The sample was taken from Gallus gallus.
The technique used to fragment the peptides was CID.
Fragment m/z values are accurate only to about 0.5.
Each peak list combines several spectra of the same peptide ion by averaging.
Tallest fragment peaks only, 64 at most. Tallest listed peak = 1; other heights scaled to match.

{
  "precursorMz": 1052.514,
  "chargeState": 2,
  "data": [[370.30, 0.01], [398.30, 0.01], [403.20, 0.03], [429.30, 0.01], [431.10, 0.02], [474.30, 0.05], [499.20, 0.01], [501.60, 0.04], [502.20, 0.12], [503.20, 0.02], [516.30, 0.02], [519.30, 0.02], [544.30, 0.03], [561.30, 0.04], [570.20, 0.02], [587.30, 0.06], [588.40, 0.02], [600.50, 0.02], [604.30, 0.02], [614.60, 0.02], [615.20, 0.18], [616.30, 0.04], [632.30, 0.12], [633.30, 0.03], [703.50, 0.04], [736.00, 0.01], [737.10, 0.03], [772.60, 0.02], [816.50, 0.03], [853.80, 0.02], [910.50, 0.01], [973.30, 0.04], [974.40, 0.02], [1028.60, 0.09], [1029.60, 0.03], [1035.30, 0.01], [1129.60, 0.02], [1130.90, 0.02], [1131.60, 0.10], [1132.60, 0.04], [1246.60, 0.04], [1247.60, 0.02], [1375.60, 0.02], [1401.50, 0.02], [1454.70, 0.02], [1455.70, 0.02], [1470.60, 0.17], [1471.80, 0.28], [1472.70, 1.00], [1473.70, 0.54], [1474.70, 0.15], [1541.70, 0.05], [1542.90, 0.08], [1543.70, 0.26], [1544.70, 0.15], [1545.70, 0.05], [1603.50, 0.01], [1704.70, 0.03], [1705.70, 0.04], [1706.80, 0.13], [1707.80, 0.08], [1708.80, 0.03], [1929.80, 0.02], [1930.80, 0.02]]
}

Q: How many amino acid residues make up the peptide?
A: A total of 19 residues.

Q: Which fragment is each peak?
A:
703.50 → y6
816.50 → y7 +L
1028.60 → y9 +PD
1131.60 → y10 +C
1246.60 → y11 +D
1472.70 → y13 +PE
737.10 → y13^2
1543.70 → y14 +A
772.60 → y14^2
1706.80 → y15 +Y
398.30 → b4
561.30 → b5 +Y
632.30 → b6 +A
1929.80 → b18
1454.70 → y13-H2O
544.30 → b5-NH3
604.30 → a6
615.20 → b6-NH3 or y11-H2O^2
633.30 → b6 M+1
1029.60 → y9 M+1
1132.60 → y10 M+1
1247.60 → y11 M+1
1473.70 → y13 M+1
1544.70 → y14 M+1
1707.80 → y15 M+1
1930.80 → b18 M+1

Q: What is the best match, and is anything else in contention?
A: IGNIYAPEDCPDLCVNIVR, probability 99%

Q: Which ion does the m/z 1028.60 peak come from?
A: mz=1028.60; ion=y9; description=the last 9 residues (PDLCVNIVR), charge 1+